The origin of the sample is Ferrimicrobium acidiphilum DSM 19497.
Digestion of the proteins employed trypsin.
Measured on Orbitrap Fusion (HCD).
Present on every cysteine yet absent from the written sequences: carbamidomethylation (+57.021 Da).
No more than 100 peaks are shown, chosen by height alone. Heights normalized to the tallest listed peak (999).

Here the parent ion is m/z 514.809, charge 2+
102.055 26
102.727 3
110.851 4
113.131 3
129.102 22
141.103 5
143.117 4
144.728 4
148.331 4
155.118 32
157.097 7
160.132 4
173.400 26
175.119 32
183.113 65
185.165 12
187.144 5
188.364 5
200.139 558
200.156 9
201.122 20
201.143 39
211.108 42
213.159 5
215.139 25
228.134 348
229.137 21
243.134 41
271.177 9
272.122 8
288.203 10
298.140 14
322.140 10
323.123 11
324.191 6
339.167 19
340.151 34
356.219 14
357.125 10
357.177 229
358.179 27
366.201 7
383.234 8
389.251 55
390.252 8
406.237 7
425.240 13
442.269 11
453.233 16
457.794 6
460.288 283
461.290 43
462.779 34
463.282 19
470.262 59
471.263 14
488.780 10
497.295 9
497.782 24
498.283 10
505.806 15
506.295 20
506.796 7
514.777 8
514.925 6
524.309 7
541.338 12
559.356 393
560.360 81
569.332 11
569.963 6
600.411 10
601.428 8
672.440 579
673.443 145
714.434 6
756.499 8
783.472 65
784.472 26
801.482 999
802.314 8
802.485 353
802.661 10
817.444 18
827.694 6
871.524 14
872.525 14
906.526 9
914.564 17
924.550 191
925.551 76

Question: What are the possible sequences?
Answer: NLELVATIR
Match confidence: 99%
Runners-up: -

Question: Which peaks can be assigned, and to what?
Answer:
y7	801.482
y6	672.440
a2	200.139
y5	559.356
y7 iso1	802.485
b2	228.134
y4	460.288
b3	357.177
y6 iso1	673.443
y5 iso1	560.360
y7-H2O	783.472
b4	470.262
y3	389.251
y4 iso1	461.290
b2-NH3	211.108
internal-LE	243.134
a2 iso1	201.143
b3-NH3	340.151
y1	175.119
b3 iso1	358.179
y7-H2O iso1	784.472
immonium E	102.055
internal-TI	215.139
b2 iso1	229.137
prec-NH3^2+	506.295
b3-H2O	339.167
y8	914.564
b4-NH3	453.233
prec-H2O^2+	505.806
b4 iso1	471.263
internal-LEL	356.219
internal-LV-CO	185.165
a5	541.338
a4	442.269
b5	569.332
y2	288.203
y2-NH3	271.177
y3 iso1	390.252
prec-NH3^2+ iso1	506.796
internal-TI-CO	187.144
internal-LV	213.159

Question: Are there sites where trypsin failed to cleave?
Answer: None.